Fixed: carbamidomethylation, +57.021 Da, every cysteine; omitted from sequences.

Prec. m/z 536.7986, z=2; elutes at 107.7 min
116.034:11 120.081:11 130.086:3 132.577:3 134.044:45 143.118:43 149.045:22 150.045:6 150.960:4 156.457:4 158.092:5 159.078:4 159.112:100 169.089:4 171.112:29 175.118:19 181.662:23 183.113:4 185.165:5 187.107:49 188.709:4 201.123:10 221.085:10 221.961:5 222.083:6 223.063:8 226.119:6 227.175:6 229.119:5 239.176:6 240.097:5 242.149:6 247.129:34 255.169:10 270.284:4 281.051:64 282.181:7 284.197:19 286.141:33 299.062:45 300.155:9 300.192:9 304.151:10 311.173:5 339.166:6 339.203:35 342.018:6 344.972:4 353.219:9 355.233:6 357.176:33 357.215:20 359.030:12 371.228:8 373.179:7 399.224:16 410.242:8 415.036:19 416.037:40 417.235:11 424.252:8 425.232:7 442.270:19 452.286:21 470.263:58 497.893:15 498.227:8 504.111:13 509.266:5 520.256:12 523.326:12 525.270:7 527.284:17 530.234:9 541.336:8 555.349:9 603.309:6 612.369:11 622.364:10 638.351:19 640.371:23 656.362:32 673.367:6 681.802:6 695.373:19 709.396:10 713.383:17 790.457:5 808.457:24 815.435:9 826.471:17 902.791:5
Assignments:
134.04 y1 +D
247.13 y2 +L
304.15 y3 +G
417.24 y4 +L
187.11 b2 +SV
300.19 b3 +L
357.22 b4 +G
541.34 b6 +LA
656.36 b7 +D
826.47 b9 +LG
116.03 y1-H2O
229.12 y2-H2O
286.14 y3-H2O
399.22 y4-H2O
282.18 b3-H2O
339.20 b4-H2O
452.29 b5-H2O
523.33 b6-H2O
638.35 b7-H2O
808.46 b9-H2O
159.11 a2
242.15 internal GLA
284.20 internal LGL
300.16 internal LAD
355.23 internal LGLA
357.18 internal GLAD
Top hit: SVLGLADLGLD
P(correct): 99%
Other contenders: none found
Modified residues: none; Chemical formula: C47H81N11O17; Precursor mass error: +1.4 ppm; Bond coverage: 8 of 10; Protein: Orotate phosphoribosyltransferase (pyrE, P9WHK9); Location: 169-179; Residues whose order the peaks leave open: S1-V2, L5-A6

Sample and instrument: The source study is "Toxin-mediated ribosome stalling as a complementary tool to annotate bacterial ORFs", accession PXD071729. The biological source of the sample is Mycobacterium tuberculosis H37Rv. Digestion protease: trypsin. Mass spectrometer used: Orbitrap Eclipse.